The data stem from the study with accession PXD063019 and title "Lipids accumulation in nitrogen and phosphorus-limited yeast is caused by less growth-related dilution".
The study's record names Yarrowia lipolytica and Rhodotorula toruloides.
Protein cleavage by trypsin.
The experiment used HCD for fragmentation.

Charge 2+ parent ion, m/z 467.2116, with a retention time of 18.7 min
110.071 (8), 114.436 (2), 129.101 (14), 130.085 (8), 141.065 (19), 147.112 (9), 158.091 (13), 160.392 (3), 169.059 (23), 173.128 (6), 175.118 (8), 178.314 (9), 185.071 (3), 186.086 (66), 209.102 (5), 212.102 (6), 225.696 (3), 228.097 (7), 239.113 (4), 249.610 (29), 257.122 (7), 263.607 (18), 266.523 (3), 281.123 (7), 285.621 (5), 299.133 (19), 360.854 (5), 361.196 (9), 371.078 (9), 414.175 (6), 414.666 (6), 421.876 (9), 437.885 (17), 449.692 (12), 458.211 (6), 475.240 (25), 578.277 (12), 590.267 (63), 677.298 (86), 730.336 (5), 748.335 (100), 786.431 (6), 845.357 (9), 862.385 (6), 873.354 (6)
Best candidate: ANASDNWR (very strong)
Formula: C38H56N14O14
Monoisotopic mass: 932.4100 Da
Backbone bonds with an ion: 7 of 7
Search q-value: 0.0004
Order not fixed by the main ion series: none
Peak labels: y_1 175.118, y_2 361.196, y_3 475.240, y_4 590.267, y_5 677.298, y_6 748.335, y_7 862.385, b_2 186.086, b_3 257.122, y_7-NH3 845.357, b_2-NH3 169.059, b_3-H2O 239.113, a_2 158.091, precursor-H2O^2 458.211